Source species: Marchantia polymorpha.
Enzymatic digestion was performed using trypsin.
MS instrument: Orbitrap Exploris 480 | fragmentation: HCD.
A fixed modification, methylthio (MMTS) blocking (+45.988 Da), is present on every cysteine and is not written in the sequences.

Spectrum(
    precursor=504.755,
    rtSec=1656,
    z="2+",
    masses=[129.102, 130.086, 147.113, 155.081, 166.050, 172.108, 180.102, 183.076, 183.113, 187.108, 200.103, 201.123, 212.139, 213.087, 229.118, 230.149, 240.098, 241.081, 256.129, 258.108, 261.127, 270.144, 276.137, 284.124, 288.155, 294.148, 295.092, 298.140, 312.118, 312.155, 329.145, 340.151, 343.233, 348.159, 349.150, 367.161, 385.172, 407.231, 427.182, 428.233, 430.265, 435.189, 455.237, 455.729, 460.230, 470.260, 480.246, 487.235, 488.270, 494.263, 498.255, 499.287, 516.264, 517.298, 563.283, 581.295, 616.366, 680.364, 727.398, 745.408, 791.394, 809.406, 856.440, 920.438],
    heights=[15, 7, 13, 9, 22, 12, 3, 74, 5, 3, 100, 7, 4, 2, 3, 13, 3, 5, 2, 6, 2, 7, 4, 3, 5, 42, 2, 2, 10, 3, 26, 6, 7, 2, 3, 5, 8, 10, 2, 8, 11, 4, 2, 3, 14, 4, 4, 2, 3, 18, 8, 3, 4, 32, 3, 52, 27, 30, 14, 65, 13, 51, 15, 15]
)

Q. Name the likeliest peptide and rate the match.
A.
* AQEVSSLM(+15.99)K: very strong, 99%

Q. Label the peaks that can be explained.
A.
129.102 y1-H2O
130.086 y1-NH3
147.113 y1
172.108 a2
183.076 b2-NH3
183.113 int SL-H2O
187.108 int VS
200.103 b2
201.123 int SL
229.118 int EV
230.149 y2-CH4SO
240.098 int QE-H2O
258.108 int QE
261.127 int LM(+15.99)
270.144 int SSL-H2O
276.137 y2-H2O
288.155 int SSL
294.148 y2
312.118 b3-NH3
329.145 b3
343.233 y3-CH4SO
348.159 int SLM(+15.99)
407.231 y3
430.265 y4-CH4SO
435.189 int SSLM(+15.99)
460.230 y8-H2O^2+
494.263 y4
517.298 y5-CH4SO
563.283 y5-H2O
581.295 y5
616.366 y6-CH4SO
680.364 y6
745.408 y7-CH4SO
791.394 y7-H2O
809.406 y7
920.438 y8-NH3

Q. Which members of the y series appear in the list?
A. y1, y2, y3, y4, y5, y6 and y7.

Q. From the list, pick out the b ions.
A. b2 and b3.